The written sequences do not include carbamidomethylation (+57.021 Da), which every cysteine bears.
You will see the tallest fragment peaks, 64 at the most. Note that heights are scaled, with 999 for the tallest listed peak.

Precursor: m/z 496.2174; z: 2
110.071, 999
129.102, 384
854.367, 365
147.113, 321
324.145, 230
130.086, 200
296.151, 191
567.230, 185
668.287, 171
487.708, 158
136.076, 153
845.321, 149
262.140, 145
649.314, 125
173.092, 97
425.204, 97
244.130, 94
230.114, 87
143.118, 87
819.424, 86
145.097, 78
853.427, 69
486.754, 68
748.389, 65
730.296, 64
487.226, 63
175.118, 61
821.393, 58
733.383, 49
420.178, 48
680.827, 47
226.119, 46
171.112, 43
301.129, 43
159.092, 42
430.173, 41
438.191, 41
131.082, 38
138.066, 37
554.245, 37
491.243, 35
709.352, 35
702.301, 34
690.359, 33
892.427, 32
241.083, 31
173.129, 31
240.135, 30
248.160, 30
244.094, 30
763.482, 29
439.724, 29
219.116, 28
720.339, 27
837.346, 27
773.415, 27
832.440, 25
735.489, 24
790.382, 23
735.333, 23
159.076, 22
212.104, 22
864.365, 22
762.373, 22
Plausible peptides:
1. HWNEYDK [firm]
Matched intensity: 70%
Backbone bonds with an ion: 6 of 6
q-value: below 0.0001
Neutral mass: 990.420 Da
Annotation: 147.113 y1, 262.140 y2, 425.204 y3, 554.245 y4, 668.287 y5, 854.367 y6, 324.145 b2, 438.191 b3, 567.230 b4, 730.296 b5, 845.321 b6, 129.102 y1-H2O, 130.086 y1-NH3, 244.130 y2-H2O, 837.346 y6-NH3, 420.178 b3-H2O, 296.151 a2, 702.301 a5, 487.708 precursor-NH3²⁺, 244.094 NE internal, 301.129 WN internal, 430.173 WNE internal, 110.071 immonium H, 136.076 immonium Y, 159.092 immonium W

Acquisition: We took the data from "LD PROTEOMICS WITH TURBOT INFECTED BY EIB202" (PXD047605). The sample derives from Scophthalmus maximus. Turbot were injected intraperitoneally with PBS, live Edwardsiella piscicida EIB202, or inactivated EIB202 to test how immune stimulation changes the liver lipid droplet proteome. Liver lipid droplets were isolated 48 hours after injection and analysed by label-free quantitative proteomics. Recorded for this sample: material: liver lipid droplets; time: 48 hours post-injection; treatment: PBS injection (control). enzyme=trypsin. Which instrument and fragmentation? Q Exactive HF and HCD.